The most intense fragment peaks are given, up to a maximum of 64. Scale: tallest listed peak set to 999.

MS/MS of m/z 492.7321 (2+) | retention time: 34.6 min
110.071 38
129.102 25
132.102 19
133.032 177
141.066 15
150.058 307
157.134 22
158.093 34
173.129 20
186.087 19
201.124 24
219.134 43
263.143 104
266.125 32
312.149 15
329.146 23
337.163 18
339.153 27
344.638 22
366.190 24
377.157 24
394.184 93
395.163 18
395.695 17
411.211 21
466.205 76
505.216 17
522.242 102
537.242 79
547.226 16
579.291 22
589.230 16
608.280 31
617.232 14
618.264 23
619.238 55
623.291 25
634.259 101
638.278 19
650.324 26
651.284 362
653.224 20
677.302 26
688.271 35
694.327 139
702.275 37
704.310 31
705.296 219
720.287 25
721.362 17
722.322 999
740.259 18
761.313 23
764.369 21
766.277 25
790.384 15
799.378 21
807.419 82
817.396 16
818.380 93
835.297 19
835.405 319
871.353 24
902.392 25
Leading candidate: NAAHQEALM (prob. 0.99)
Mods: none
Elemental formula: C40H65N13O14S
Matched intensity: 73%
Backbone bonds with an ion: 6 of 8
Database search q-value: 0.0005
Precursor neutral mass: 983.450 Da
Order not shown by the fragments: N1-A2, A3-H4
Peaks accounted for:
110.071	Imm-H
150.058	y1+
158.093	a2+
186.087	b2+
263.143	y2+
266.125	internal-HQ
329.146	internal-QEA
337.163	internal-AHQ
366.190	a4+
377.157	b4-NH3+
394.184	b4+
466.205	internal-AHQE
505.216	b5-NH3+
522.242	b5+
623.291	a6+
634.259	b6-NH3+
651.284	b6+
694.327	a7+
704.310	b7-H2O+
705.296	b7-NH3+
722.322	b7+
799.378	y7+
817.396	b8-H2O+
818.380	b8-NH3+
835.405	b8+

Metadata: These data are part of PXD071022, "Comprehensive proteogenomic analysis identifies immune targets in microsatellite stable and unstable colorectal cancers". The specimen is from Homo sapiens. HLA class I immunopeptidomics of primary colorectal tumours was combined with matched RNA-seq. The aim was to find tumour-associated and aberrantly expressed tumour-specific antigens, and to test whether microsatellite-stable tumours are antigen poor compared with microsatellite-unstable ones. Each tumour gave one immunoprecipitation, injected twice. Recorded for this sample: material: primary tumor tissue (rectum); clinical group: rectum adenocarcinoma; extract: HLA class I peptides (W6/32 immunoprecipitation). The peptides went into the measurement without being digested by a protease. The instrument was Orbitrap Ascend.